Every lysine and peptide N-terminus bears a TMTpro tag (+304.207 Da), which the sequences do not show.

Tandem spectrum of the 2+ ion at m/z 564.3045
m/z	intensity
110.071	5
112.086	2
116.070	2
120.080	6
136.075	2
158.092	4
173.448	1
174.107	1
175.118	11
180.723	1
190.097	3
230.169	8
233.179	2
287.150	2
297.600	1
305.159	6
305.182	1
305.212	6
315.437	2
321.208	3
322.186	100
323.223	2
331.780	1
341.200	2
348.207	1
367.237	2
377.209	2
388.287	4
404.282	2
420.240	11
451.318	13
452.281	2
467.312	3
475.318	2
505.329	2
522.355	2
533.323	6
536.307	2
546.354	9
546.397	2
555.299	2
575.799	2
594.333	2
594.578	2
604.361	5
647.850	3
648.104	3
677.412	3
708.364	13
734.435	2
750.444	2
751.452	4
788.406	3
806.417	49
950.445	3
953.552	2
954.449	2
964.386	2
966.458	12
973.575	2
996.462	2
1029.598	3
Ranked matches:
1. DIASDFR (prob. 0.80)
2. anything else (prob. 0.20)
Observed mass: 1126.594 Da
Fragment matches:
| m/z | ion |
|---|---|
| 322.186 | y2 |
| 806.417 | b5 |
| 708.364 | y6 |
| 420.240 | b1 |
| 175.118 | y1 |
| 533.323 | b2 |
| 305.212 | intact tag |
| 120.080 | immonium F |
| 305.159 | y2-NH3 |
| 604.361 | b3 |
| 158.092 | y1-NH3 |
| 788.406 | b5-H2O |
| 112.086 | immonium R-NH3 |
| 555.299 | parent-H2O++ |
| 505.329 | a2 |

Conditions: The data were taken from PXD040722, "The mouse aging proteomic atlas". Sample organism: Mus musculus. Conditions of this sample: strain: C57BL/6J; genotype: wild type; mixed in run: ages 6, 15, 24 and 30 months. The digesting enzyme was trypsin. Spectra from Orbitrap Fusion Lumos.